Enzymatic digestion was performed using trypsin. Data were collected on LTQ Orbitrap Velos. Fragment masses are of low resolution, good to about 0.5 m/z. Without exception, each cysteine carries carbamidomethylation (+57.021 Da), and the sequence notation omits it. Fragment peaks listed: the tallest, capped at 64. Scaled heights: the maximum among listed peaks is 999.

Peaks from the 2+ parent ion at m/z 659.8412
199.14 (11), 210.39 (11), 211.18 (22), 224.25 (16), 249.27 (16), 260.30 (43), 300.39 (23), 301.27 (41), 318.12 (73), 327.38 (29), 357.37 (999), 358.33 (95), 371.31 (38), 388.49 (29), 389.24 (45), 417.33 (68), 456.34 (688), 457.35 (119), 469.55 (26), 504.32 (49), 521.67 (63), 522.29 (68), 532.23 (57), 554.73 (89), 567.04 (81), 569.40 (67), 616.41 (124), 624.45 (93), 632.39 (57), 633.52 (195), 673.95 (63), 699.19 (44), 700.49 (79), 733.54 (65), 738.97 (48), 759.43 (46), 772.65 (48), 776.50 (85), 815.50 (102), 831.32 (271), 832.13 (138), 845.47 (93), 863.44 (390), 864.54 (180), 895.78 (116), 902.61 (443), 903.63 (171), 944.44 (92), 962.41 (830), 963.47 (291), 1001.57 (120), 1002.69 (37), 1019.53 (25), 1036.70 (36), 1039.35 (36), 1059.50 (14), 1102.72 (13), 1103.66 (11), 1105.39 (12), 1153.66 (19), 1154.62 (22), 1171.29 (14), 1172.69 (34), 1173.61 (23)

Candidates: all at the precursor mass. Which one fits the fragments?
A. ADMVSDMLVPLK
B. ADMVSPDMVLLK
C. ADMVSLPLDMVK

A
For the b and y ions, the match counts are 17 for A, 11 for B and 9 for C.

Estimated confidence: secure
Matched peaks:
ion	m/z
y2	260.30
b3	318.12
y3	357.37
y3 M+1	358.33
a4	389.24
b4	417.33
y4	456.34
y4 M+1	457.35
b5	504.32
y10++	567.04
y5	569.40
y11++	624.45
y6	700.49
y7	815.50
b8-H2O	845.47
b8	863.44
b8 M+1	864.54
y8	902.61
y8 M+1	903.63
b9-H2O	944.44
b9	962.41
b9 M+1	963.47
y9	1001.57
y9 M+1	1002.69
b10	1059.50
b11-H2O	1154.62
b11	1172.69
b11 M+1	1173.61